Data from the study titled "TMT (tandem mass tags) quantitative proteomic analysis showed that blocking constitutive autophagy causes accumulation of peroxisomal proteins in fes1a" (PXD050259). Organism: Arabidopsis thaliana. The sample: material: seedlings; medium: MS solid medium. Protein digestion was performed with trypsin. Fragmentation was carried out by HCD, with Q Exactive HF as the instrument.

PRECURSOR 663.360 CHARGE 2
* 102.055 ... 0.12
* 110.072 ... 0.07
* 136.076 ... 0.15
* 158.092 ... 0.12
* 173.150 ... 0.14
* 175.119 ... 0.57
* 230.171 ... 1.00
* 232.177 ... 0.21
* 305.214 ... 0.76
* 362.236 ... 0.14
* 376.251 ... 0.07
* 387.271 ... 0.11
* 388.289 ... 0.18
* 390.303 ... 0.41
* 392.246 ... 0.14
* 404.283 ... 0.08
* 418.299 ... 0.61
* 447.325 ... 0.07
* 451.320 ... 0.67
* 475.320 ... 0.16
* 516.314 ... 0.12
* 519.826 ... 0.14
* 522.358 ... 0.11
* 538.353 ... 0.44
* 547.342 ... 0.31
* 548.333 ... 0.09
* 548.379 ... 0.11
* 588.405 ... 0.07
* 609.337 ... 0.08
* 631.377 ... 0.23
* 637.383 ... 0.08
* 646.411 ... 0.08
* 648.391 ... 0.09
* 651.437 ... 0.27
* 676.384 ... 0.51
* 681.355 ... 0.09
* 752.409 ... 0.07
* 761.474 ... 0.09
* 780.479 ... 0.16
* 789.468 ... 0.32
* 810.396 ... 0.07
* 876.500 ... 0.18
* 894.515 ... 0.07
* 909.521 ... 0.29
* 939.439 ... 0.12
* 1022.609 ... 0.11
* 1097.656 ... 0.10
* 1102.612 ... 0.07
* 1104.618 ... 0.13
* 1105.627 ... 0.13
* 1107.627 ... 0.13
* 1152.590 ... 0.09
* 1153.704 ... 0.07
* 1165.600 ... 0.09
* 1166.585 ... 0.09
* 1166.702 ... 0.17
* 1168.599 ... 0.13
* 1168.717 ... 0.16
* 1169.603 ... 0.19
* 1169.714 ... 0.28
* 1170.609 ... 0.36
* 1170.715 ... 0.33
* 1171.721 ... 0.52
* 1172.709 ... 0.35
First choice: (tmtpro)-ASSMEEVLR
Estimated probability: 90%
Chemical formula: C49[13C]7H97N13[15N]2O19S
Monoisotopic mass: 1324.6981 Da
Bond coverage: 5 of 8
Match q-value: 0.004
Observed mass: 1324.705 Da
Residues the ladder does not order: S2-M4, V7-L8
What each peak is: whole tag = 305.21, y_1+ = 175.12, y_1-NH3+ = 158.09, b_6+ = 939.44, y_4+ = 516.31, imm(E) = 102.06, y_3+ = 387.27, b_4+ = 681.36, b_5+ = 810.40, b_1+ = 376.25